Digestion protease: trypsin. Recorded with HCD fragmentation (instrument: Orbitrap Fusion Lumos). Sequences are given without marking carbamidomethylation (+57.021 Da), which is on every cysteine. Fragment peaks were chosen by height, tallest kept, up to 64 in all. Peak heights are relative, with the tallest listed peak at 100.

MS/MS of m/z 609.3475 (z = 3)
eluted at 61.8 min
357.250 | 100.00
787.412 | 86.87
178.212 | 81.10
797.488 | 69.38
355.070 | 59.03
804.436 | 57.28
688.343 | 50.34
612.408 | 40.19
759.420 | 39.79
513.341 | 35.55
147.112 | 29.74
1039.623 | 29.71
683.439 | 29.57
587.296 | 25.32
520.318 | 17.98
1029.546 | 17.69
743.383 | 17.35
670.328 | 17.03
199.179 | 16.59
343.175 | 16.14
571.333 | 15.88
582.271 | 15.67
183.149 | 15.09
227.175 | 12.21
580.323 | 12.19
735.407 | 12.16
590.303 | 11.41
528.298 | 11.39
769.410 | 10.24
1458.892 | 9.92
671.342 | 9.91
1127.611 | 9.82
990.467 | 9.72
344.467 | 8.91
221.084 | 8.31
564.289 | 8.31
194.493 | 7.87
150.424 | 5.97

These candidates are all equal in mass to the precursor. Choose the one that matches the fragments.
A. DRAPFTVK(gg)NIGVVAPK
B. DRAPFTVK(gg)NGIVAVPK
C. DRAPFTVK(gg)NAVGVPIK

C - DRAPFTVK(gg)NAVGVPIK.

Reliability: very high
Interpreted peaks:
y1: 147.112
b3: 343.175
y3: 357.250
y5: 513.341
y9++: 520.318
b5: 587.296
y6: 612.408
b6-H2O: 670.328
y7: 683.439
b6: 688.343
b13++: 735.407
a7: 759.420
b7-H2O: 769.410
b7: 787.412
y8: 797.488
b8: 1029.546
y9: 1039.623